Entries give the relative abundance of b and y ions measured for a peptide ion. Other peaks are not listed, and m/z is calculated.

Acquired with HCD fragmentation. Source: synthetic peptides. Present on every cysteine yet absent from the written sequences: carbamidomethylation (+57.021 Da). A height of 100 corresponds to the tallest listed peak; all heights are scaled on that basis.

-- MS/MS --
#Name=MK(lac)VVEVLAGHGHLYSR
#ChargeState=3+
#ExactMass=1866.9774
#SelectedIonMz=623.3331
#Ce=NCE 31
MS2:
175.119 [64%][y1] 332.164 [73%][b2] 338.182 [54%][y5^2] 425.214 [8%][y3] 431.232 [21%][b3]
435.222 [31%][y7^2] 500.281 [9%][b9^2] 538.298 [18%][y4] 555.794 [15%][y10^2] 605.328 [100%][y11^2]
659.343 [2%][b5] 669.849 [12%][y12^2] 719.383 [47%][y13^2] 732.379 [9%][y6] 768.918 [18%][y14^2]
847.440 [50%][b15^2] 869.438 [15%][y7] 926.459 [18%][y8] 997.496 [11%][y9] 1110.580 [2%][y10]
1209.649 [2%][y11] 1338.691 [20%][y12]

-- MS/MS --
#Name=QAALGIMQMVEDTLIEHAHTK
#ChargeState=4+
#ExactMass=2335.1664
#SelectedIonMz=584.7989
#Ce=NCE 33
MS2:
147.113 [20%][y1] 200.103 [14%][b2] 248.160 [30%][y2] 271.140 [14%][b3] 297.161 [8%][y5^2]
384.224 [10%][b4] 385.219 [33%][y3] 418.225 [10%][y7^2] 441.246 [56%][b5] 456.257 [33%][y4]
474.767 [7%][y8^2] 525.291 [36%][y9^2] 554.330 [100%][b6] 582.804 [25%][y10^2] 593.315 [56%][y5]
647.325 [57%][y11^2] 685.370 [15%][b7] 696.859 [47%][y12^2] 722.358 [88%][y6] 762.380 [44%][y13^2]
813.429 [19%][b8] 826.409 [5%][y14^2] 835.442 [89%][y7] 948.526 [40%][y8] 1049.574 [26%][y9]
1164.601 [41%][y10] 1293.643 [47%][y11] 1392.712 [13%][y12]

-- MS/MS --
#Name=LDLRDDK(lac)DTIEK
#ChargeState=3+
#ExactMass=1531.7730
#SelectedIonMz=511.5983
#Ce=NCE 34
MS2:
147.113 [43%][y1] 229.118 [25%][b2] 276.155 [39%][y2] 389.239 [12%][y3] 490.287 [24%][y4]
596.296 [6%][y9^2] 605.314 [20%][y5] 613.330 [2%][b5] 652.838 [76%][y10^2] 710.352 [100%][y11^2]
728.357 [8%][b6] 805.430 [17%][y6] 920.457 [7%][y7] 928.473 [3%][b7] 1035.484 [5%][y8]
1043.500 [5%][b8] 1144.548 [24%][b9]

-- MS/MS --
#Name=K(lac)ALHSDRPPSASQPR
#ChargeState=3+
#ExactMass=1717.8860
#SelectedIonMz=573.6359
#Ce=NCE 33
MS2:
175.119 [34%][y1] 272.160 [38%][b2] 385.245 [20%][b3] 599.302 [94%][y11^2] 667.832 [100%][y12^2]
724.362 [35%][b6] 724.368 [35%][b13^2] 724.374 [35%][y13^2] 759.892 [21%][y14^2] 839.437 [26%][y8]